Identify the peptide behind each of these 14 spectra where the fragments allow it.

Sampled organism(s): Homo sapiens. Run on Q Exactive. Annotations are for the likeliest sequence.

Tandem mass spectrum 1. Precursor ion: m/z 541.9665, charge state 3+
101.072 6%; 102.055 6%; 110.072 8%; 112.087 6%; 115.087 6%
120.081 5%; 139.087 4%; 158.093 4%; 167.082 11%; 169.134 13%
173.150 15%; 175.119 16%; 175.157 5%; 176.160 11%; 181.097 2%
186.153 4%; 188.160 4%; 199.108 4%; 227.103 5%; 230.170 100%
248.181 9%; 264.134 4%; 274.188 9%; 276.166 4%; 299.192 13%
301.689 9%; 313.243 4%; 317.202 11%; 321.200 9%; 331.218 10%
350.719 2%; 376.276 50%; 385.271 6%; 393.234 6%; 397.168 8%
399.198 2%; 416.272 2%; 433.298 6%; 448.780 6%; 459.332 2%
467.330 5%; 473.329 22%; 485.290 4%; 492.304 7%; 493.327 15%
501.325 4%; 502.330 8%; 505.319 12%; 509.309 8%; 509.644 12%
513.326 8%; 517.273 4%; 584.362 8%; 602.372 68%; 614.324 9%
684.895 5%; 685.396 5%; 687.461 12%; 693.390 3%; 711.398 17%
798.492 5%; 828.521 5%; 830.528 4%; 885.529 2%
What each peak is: 376.276 y1; 505.319 y2; 602.372 y3; 301.689 y3²⁺; 798.492 y5; 885.529 y6; 317.202 b1; 416.272 b2; 584.362 y3-H2O; 485.290 b3-H3PO4; 321.200 b4-H3PO4²⁺; 509.309 precursor-H3PO4³⁺; 102.055 imm E; 112.087 imm R-NH3; 230.170 tag ion; 509.644 precursor-H3PO4³⁺ M+1
Match: (+229.16)-SVS(+79.97)RSPVPEK(+229.16)
How sure: uncertain
Other candidates: (+229.16)-S(+79.97)VSRSPVPEK(+229.16), outside chance
The site of the modification is ambiguous.
Observed mass: 1622.878 Da

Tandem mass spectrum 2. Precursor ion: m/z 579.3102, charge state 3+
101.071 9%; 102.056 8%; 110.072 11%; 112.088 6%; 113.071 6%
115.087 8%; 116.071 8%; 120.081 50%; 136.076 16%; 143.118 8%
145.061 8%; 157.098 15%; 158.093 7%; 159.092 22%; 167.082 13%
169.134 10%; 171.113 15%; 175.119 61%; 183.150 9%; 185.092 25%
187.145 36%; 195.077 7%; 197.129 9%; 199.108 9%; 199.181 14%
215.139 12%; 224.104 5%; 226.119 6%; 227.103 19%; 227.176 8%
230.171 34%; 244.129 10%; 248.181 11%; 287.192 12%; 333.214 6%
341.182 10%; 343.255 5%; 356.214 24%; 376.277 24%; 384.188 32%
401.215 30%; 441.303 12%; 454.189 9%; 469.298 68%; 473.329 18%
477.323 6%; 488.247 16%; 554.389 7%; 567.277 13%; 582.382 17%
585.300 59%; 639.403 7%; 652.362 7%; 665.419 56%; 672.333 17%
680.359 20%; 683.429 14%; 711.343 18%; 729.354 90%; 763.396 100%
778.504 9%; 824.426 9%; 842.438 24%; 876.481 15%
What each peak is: 175.119 y1; 401.215 y3; 488.247 y4; 585.300 y5; 672.333 y6; 729.354 y7; 842.438 y8; 287.192 b1; 454.189 b2; 567.277 b3; 680.359 b4; 158.093 y1-NH3; 384.188 y3-NH3; 711.343 y7-H2O; 824.426 y8-H2O; 356.214 b2-H3PO4; 469.298 b3-H3PO4; 582.382 b4-H3PO4; 683.429 b5-H3PO4; 763.396 b5-H2O; 876.481 b6-H2O; 652.362 a4; 143.118 int. LG-CO; 145.061 int. GS; 157.098 int. SP-CO; 167.082 int. SP-H2O; 171.113 int. LG; 185.092 int. SP; 187.145 int. LT-CO; 197.129 int. LT-H2O; 199.108 int. PE-CO; 199.181 int. LL-CO; 215.139 int. LT; 227.103 int. PE; 227.176 int. LL; 441.303 int. LLTI; 102.056 imm E; 112.088 imm R-NH3; 230.171 tag ion
Match: (+229.16)-GS(+79.97)LLTILGSPSPER
How sure: secure
Modifications: a TMT 6/10/11-plex tag on the N-terminus and phosphorylation on S2 | Observed mass: 1734.909 Da | Order taken from the database: T5-I6, P12-E13

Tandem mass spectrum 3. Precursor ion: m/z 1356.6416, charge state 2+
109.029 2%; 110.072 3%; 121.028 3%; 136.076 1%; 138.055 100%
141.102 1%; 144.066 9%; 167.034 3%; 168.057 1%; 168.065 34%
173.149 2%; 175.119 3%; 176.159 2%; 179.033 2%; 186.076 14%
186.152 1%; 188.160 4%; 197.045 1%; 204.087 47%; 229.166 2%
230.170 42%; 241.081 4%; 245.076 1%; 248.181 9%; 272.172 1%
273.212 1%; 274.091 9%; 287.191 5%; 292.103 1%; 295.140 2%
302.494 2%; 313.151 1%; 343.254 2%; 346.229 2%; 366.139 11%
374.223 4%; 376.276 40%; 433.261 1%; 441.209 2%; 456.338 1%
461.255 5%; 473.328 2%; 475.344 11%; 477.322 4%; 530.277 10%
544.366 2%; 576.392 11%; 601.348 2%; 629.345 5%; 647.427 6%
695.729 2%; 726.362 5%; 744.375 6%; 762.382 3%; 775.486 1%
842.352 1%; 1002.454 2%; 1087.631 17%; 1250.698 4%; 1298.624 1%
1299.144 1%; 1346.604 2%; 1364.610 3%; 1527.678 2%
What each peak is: 376.276 y1; 475.344 y2; 576.392 y3; 647.427 y4; 775.486 y5; 1087.631 y8; 1250.698 y9; 287.191 b1; 374.223 b2; 461.255 b3; 842.352 b6; 530.277 b4-H3PO4; 629.345 b5-H3PO4; 744.375 b6-H3PO4; 1002.454 b8-H3PO4; 1364.610 b11-H3PO4; 1527.678 b12-H3PO4; 346.229 a2; 433.261 a3; 295.140 int. PSQ-H2O; 313.151 int. PSQ; 441.209 int. PSQQ; 136.076 imm Y; 230.170 tag ion
Match: (+229.16)-GSSS(+79.97)VDEESFQYPSQQATVK(+229.16)
How sure: probable
Modifications: a TMT 6/10/11-plex tag on the N-terminus, phosphorylation on S4 and a TMT 6/10/11-plex tag on K20 | Observed mass: 2711.269 Da | Order taken from the database: S4-D6, E7-Q11, P13-Q15

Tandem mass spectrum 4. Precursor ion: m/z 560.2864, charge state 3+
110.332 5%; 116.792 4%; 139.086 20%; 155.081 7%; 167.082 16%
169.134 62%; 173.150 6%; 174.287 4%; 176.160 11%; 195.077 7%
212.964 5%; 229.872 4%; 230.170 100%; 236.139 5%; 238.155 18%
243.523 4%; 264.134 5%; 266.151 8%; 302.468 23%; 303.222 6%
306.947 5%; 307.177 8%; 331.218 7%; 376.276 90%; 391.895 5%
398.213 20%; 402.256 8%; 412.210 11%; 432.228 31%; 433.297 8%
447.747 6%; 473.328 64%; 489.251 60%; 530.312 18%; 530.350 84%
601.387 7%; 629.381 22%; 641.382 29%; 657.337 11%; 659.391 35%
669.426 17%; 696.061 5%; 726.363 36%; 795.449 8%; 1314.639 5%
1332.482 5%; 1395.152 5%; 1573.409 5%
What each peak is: 376.276 y1; 473.328 y2; 530.350 y3; 659.391 y4; 432.228 b2; 489.251 b3; 657.337 b5; 641.382 y4-H2O; 726.363 b6-H3PO4; 155.081 int. GP; 230.170 tag ion
Match: (+229.16)-SDGPAS(+79.97)PVEGPK(+229.16)
How sure: secure
Modifications: a TMT 6/10/11-plex tag on the N-terminus, phosphorylation on S6 and a TMT 6/10/11-plex tag on K12 | Observed mass: 1677.837 Da | Order taken from the database: S1-D2, P4-A5, S6-V8

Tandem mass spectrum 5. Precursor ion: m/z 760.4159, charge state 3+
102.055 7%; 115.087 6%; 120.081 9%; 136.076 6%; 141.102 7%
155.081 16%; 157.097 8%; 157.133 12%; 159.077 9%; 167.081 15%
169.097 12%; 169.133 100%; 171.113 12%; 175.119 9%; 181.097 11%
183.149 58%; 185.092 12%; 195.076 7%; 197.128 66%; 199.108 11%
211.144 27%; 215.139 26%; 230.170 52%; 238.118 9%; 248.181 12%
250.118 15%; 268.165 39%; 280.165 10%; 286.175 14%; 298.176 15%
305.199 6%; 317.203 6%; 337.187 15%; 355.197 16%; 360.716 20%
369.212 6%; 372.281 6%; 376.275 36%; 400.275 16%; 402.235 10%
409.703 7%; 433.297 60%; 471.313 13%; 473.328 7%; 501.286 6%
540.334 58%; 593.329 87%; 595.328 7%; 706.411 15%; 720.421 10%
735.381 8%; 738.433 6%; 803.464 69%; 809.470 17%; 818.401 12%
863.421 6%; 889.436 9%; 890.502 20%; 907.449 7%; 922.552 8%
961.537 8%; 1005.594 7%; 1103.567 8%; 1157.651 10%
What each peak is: none
Match: no peptide assigned
Observed mass: 2278.226 Da

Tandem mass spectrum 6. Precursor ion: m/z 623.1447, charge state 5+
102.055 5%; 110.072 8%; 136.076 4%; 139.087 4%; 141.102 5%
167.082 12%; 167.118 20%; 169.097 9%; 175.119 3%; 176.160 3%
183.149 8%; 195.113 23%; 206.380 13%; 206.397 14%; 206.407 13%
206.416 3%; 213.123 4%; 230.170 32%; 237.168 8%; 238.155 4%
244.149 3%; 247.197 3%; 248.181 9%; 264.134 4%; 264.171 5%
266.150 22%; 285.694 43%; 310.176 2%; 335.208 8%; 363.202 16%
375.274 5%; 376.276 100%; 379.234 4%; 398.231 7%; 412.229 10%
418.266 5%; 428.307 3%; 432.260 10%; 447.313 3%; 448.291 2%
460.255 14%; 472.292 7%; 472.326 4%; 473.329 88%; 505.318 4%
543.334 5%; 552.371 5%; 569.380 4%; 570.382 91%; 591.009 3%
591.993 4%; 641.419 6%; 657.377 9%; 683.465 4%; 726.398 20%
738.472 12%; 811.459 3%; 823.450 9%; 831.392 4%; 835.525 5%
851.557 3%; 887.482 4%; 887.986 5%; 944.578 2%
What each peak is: none
Match: no confident match
Observed mass: 3110.687 Da

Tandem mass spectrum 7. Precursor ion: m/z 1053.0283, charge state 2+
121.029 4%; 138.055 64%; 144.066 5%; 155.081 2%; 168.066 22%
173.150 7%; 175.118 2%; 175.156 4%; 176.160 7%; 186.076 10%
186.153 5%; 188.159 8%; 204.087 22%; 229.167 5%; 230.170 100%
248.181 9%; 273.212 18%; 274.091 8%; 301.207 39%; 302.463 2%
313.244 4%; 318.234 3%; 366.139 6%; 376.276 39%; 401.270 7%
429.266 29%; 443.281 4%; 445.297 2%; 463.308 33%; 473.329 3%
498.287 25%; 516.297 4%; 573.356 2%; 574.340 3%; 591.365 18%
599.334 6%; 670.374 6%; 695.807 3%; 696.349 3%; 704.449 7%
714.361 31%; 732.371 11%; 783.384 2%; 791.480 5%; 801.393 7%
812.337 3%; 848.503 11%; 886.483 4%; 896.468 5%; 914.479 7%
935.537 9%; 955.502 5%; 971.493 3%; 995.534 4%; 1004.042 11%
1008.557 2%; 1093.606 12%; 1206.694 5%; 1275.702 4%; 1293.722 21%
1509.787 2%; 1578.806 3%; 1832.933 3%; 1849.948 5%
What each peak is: 376.276 y1; 463.308 y2; 591.365 y3; 704.449 y4; 791.480 y5; 848.503 y6; 935.537 y7; 1093.606 y9; 1206.694 y10; 1293.722 y11; 1509.787 y13; 301.207 b1; 429.266 b2; 812.337 b5; 445.297 y2-H2O; 573.356 y3-H2O; 574.340 y3-NH3; 1275.702 y11-H2O; 1578.806 y14-H3PO4; 498.287 b3-H3PO4; 599.334 b4-H3PO4; 714.361 b5-H3PO4; 801.393 b6-H3PO4; 914.479 b7-H3PO4; 971.493 b8-H3PO4; 273.212 a1; 401.270 a2; 1004.042 precursor-H3PO4²⁺; 230.170 tag ion
Match: (+229.16)-AQS(+79.97)TDSLGTSGSLQSK(+229.16)
How sure: uncertain
Other candidates: (+229.16)-AQST(+79.97)DSLGTSGSLQSK(+229.16), outside chance; (+229.16)-AQSTDS(+79.97)LGTSGSLQSK(+229.16), outside chance
The site of the modification is ambiguous.
Observed mass: 2104.042 Da

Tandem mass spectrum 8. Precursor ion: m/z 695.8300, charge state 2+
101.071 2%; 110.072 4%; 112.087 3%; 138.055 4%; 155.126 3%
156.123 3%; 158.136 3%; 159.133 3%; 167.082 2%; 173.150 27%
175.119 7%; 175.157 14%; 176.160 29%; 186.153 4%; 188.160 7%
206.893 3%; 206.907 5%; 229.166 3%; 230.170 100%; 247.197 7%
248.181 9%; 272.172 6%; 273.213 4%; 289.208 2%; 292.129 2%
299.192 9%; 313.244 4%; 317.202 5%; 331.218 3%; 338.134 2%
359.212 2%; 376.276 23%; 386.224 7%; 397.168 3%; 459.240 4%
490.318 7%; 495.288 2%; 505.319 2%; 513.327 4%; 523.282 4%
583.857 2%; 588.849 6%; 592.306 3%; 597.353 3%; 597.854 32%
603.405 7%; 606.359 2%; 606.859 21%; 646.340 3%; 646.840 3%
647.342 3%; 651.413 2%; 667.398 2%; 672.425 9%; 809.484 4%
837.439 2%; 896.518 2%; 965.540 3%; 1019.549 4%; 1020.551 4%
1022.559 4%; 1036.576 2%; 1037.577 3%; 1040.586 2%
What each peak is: 376.276 y1; 490.318 y2; 603.405 y3; 397.168 b1; 672.425 y4-H3PO4; 809.484 y5-H3PO4; 896.518 y6-H3PO4; 386.224 b2-H3PO4; 523.282 b3-H3PO4; 646.840 precursor-H3PO4²⁺; 110.072 imm H; 230.170 tag ion; 647.342 precursor-H3PO4²⁺ M+1
Match: (+229.16)-S(+79.97)SHS(+79.97)LNK(+229.16)
How sure: favoured
Other candidates: (+229.16)-SS(+79.97)HS(+79.97)LNK(+229.16), outside chance
The site of the modification is ambiguous.
Observed mass: 1389.645 Da

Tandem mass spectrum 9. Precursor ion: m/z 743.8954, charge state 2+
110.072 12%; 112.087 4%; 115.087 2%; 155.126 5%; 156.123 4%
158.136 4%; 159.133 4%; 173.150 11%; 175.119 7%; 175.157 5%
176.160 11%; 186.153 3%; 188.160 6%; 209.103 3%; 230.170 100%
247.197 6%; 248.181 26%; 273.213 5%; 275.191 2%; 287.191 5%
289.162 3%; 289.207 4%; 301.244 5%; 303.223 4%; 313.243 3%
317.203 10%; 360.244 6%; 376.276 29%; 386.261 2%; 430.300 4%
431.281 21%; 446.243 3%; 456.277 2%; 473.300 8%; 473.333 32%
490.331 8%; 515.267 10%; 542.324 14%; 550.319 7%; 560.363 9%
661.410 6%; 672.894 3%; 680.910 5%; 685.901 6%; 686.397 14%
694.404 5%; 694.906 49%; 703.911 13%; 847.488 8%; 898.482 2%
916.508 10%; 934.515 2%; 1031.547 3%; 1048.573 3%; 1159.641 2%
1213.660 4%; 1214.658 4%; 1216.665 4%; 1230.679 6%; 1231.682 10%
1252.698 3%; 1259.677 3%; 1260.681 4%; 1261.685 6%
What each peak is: 376.276 y1; 473.333 y2; 560.363 y3; 661.410 y4; 847.488 y5; 317.203 b1; 473.300 b2; 456.277 b2-NH3; 542.324 b3-H3PO4; 289.207 a1; 694.906 precursor-H3PO4²⁺; 112.087 imm R-NH3; 230.170 tag ion
Match: (+229.16)-SRS(+79.97)WTSPK(+229.16)
How sure: secure
Modifications: a TMT 6/10/11-plex tag on the N-terminus, phosphorylation on S3 and a TMT 6/10/11-plex tag on K8 | Observed mass: 1485.776 Da | Order taken from the database: none

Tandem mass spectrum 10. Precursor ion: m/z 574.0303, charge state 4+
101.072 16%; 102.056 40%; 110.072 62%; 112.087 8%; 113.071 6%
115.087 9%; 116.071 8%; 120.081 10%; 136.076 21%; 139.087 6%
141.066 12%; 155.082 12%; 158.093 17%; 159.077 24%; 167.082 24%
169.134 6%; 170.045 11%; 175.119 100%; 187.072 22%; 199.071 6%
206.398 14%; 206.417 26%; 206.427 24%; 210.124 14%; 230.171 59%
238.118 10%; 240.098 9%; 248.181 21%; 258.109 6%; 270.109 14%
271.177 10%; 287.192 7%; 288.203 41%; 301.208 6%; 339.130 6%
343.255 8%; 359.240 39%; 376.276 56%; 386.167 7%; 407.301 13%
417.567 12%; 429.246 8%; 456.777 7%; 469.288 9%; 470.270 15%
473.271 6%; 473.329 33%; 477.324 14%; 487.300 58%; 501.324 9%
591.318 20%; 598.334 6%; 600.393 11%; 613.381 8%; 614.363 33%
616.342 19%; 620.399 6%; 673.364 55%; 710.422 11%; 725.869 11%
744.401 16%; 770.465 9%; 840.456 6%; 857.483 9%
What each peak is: none
Match: unassigned
Observed mass: 2292.092 Da

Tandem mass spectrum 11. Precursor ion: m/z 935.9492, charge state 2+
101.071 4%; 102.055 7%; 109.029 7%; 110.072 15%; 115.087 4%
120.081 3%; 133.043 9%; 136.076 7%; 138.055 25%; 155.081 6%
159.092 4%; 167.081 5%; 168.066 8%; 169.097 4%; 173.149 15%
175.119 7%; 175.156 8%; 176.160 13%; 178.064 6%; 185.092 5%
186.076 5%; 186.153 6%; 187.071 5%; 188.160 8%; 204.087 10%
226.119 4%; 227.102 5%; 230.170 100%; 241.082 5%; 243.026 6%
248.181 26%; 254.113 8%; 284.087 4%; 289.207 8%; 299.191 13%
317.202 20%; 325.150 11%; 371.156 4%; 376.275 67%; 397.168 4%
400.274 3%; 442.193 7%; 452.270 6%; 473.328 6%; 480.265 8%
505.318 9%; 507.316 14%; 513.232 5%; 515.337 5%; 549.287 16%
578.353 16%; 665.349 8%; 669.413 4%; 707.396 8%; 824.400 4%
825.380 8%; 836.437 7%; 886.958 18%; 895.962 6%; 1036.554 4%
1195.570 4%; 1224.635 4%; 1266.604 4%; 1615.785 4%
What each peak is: 376.275 y1; 507.316 y2; 578.353 y3; 707.396 y4; 836.437 y5; 1036.554 y7; 1224.635 y9; 317.202 b1; 480.265 b2; 549.287 b3-H3PO4; 824.400 b6-H3PO4; 1195.570 b9-H3PO4; 1266.604 b10-H3PO4; 289.207 a1; 452.270 a2; 886.958 precursor-H3PO4²⁺; 102.055 imm E; 136.076 imm Y; 230.170 tag ion
Match: (+229.16)-SYS(+79.97)STSIEEAMK(+229.16)
How sure: probable
Modifications: a TMT 6/10/11-plex tag on the N-terminus, phosphorylation on S3 and a TMT 6/10/11-plex tag on K12 | Observed mass: 1869.884 Da | Order taken from the database: S4-T5, S6-I7

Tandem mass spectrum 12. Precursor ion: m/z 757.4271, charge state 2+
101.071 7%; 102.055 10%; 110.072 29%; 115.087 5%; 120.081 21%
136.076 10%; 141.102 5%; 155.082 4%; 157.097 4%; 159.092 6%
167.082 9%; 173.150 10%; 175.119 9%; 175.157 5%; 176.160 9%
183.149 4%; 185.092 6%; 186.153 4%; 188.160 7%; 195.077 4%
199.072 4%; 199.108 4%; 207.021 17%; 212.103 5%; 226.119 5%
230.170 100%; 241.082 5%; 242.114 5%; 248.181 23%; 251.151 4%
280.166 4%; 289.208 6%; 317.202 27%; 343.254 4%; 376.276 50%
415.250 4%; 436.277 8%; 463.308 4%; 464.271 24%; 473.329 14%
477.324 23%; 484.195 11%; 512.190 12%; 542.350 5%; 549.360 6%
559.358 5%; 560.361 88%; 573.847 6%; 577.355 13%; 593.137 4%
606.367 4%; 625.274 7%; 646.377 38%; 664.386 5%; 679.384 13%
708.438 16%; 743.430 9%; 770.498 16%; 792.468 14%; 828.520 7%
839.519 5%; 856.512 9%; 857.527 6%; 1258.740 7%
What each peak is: 376.276 y1; 463.308 y2; 560.361 y3; 770.498 y5; 317.202 b1; 464.271 b2; 577.355 b3; 542.350 y3-H2O; 839.519 y6-H3PO4; 646.377 b4-H3PO4; 743.430 b5-H3PO4; 856.512 b6-H3PO4; 289.208 a1; 436.277 a2; 549.360 a3; 708.438 precursor-H3PO4²⁺; 157.097 int. PS-CO; 167.082 int. PS-H2O; 185.092 int. PS; 120.081 imm F; 230.170 tag ion; 857.527 b6-H3PO4 M+1
Match: (+229.16)-SFIS(+79.97)PIPSK(+229.16)
How sure: secure
Modifications: a TMT 6/10/11-plex tag on the N-terminus, phosphorylation on S4 and a TMT 6/10/11-plex tag on K9 | Observed mass: 1512.840 Da | Order taken from the database: P5-I6

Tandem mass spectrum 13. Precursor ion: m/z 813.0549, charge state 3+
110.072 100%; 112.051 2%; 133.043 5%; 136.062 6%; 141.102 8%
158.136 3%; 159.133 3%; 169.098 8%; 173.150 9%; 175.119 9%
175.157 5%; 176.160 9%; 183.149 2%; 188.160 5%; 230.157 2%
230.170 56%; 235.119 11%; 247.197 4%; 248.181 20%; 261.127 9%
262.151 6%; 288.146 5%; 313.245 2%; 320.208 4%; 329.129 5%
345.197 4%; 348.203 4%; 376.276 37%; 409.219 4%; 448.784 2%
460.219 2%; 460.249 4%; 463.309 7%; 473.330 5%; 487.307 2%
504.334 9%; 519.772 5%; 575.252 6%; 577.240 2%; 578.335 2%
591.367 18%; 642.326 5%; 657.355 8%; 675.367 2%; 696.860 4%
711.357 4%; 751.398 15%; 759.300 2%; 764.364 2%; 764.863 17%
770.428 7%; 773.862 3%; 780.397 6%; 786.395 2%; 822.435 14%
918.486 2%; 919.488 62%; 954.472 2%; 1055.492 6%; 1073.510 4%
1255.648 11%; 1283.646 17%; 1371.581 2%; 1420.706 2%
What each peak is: 376.276 y1; 504.334 y2; 591.367 y3; 751.398 y4; 822.435 y5; 919.488 y6; 460.249 y6²⁺; 675.367 b4; 487.307 y2-NH3; 519.772 y7-H2O²⁺; 657.355 b4-H2O; 786.395 b5-H2O; 1073.510 b8-H3PO4; 577.240 b8-H2O²⁺; 1283.646 b10-H3PO4; 642.326 b10-H3PO4²⁺; 1420.706 b11-H3PO4; 780.397 precursor-H3PO4³⁺; 141.102 int. PA-CO; 169.098 int. PA; 235.119 int. HP; 329.129 int. PAC(+57.02); 348.203 int. PLH; 110.072 imm H; 133.043 imm C(cam); 230.170 tag ion
Match: (+229.16)-SRSDEEAS(+79.97)PLHPAC(+57.02)SQK(+229.16)
How sure: probable
Other candidates: (+229.16)-SRS(+79.97)DEEASPLHPAC(+57.02)SQK(+229.16), outside chance; (+229.16)-S(+79.97)RSDEEASPLHPAC(+57.02)SQK(+229.16), outside chance
The site of the modification is ambiguous.
Modifications: a TMT 6/10/11-plex tag on the N-terminus, phosphorylation on S8, carbamidomethylation on C14 and a TMT 6/10/11-plex tag on K17 | Observed mass: 2436.143 Da | Order taken from the database: S1-D4, E5-H11

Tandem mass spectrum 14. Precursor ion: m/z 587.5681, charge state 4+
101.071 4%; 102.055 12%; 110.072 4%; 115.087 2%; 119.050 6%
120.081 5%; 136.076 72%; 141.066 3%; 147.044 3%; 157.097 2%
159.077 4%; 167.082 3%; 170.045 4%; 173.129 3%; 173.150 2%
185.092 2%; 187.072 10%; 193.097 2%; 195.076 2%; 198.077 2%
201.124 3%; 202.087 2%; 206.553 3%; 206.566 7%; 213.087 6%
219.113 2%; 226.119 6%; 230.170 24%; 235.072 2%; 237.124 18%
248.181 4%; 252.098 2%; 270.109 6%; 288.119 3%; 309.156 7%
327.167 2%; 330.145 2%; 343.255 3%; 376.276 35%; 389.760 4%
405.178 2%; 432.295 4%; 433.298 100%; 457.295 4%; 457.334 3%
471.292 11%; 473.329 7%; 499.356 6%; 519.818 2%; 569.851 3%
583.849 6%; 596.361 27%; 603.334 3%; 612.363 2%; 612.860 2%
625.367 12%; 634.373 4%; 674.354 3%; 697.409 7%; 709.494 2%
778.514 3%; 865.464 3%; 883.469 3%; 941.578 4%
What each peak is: 376.276 y1; 433.298 y2; 596.361 y3; 697.409 y4; 883.469 y6; 343.255 b1; 499.356 b2; 709.494 b4; 865.464 y6-H2O; 778.514 b5-H3PO4; 389.760 b5-H3PO4²⁺; 941.578 b6-H3PO4; 471.292 b6-H3PO4²⁺; 519.818 b7-H3PO4²⁺; 583.849 b8-H3PO4²⁺; 634.373 b9-H3PO4²⁺; 674.354 b9-H2O²⁺; 157.097 int. VG; 159.077 int. GE-CO; 173.129 int. TV-CO; 187.072 int. GE; 201.124 int. TV; 226.119 int. PQ; 270.109 int. GET-H2O; 288.119 int. GET; 309.156 int. PQT-H2O; 327.167 int. PQT; 101.071 imm Q; 102.055 imm E; 136.076 imm Y; 230.170 tag ion
Match: (+229.16)-LRPLS(+79.97)YPQTVGETYGK(+229.16)
How sure: secure
Modifications: a TMT 6/10/11-plex tag on the N-terminus, phosphorylation on S5 and a TMT 6/10/11-plex tag on K16 | Observed mass: 2346.243 Da | Order taken from the database: P3-L4, S5-V10, G11-E12